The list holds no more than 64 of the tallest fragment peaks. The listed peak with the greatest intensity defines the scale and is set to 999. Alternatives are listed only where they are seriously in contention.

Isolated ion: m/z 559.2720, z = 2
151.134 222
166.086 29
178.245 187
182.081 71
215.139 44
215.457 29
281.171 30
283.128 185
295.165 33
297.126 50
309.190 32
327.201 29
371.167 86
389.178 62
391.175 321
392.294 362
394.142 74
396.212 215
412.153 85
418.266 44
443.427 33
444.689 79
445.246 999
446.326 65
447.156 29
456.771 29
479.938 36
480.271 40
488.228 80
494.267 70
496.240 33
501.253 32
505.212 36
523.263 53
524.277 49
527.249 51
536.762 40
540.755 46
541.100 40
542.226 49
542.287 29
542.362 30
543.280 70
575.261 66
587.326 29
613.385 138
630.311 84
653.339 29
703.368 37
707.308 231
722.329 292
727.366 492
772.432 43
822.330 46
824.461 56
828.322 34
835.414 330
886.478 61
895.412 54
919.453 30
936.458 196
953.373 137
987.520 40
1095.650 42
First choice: FGWPSFITY (0.99)
PTMs: none; Chemical formula: C58H72N10O13; Monoisotopic mass: 1116.5280 Da; Precursor error: +1.3 ppm; Cleavages seen: 6 of 8; Source protein: Nuclear pore membrane glycoprotein 210 (NUP210, Q8TEM1); Protein positions: 1739-1747; Protein's organism: Homo sapiens; Order taken from the database: F1-W3
Peak identities: 182.08 y1+ +Y | 283.13 y2+ +T | 396.21 y3+ +I | 543.28 y4+ +F | 630.31 y5+ +S | 727.37 y6+ +P | 391.18 b3+ +FGW | 488.23 b4+ +P | 575.26 b5+ +S | 722.33 b6+ +F | 835.41 b7+ +I | 936.46 b8+ +T | 445.25 int PSFI

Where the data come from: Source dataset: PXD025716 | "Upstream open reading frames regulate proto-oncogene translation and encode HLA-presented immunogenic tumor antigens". The sample under study is from Homo sapiens. The sample: material: CD34-enriched hematopoietic progenitor cells from mobilized blood; clinical group: benign (no hematological malignancy); extract: HLA class I peptides (W6/32 immunoaffinity); method: nano-LC-MS/MS, Orbitrap Fusion Lumos, CID, positive. Protease treatment was omitted before the peptides were measured. Precursors were fragmented using CID.